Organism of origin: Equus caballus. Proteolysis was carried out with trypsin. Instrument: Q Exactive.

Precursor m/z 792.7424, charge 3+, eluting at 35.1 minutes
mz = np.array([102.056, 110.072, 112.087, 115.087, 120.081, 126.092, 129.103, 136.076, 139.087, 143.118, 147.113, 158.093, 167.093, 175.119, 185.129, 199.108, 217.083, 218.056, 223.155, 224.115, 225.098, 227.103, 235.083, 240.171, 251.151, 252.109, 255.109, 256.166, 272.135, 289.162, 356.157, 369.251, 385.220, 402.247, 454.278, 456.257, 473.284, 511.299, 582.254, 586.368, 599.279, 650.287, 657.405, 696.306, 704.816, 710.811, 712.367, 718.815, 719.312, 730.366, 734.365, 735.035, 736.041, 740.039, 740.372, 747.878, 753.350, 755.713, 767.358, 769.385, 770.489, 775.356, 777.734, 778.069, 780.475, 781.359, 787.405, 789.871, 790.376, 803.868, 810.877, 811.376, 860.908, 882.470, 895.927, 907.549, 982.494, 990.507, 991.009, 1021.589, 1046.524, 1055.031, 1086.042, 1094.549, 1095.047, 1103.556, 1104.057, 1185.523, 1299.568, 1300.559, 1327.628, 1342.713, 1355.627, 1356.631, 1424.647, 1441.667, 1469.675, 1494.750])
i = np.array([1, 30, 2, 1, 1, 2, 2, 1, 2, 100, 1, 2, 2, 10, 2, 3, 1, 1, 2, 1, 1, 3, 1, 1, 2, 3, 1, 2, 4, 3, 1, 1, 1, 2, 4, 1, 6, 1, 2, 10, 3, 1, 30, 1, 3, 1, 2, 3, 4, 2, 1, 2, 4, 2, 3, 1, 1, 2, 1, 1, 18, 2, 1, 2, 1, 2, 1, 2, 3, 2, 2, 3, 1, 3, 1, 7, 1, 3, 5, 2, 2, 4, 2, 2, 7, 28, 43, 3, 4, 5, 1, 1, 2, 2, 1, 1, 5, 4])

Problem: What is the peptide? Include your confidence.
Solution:
- [+57.0215]-LPESERLPC[+57.0215]SENHLALALNR | 90%

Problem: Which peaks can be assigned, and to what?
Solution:
102.056 imm(E)
110.072 imm(H)
112.087 imm(R-NH3)
143.118 a1+
158.093 y1-NH3+
175.119 y1+
185.129 internal LA
199.108 internal PE-CO
217.083 internal ES
223.155 internal HL-CO
224.115 internal NH-CO
227.103 internal PE
240.171 a2+
251.151 internal HL
252.109 internal NH
256.166 internal ALA
272.135 y2-NH3+
289.162 y2+
369.251 internal LALA
385.220 y3-NH3+
402.247 y3+
454.278 y8++
456.257 y4-NH3+
473.284 y4+
511.299 y9++
586.368 y5+
599.279 internal PESER
657.405 y6+
712.367 internal PESERL
736.041 y19+++
747.878 y13++
769.385 b6+
770.489 y7+
803.868 b13++
882.470 b7+
895.927 b15++
907.549 y8+
990.507 y17++
991.009 y17++ M+1
1021.589 y9+
1046.524 y18-NH3++
1055.031 y18++
1094.549 y19-H2O++
1095.047 y19-NH3++
1103.556 y19++
1104.057 y19++ M+1
1327.628 a11+
1355.627 b11+
1356.631 b11+ M+1
1441.667 a12+
1469.675 b12+
1494.750 y13+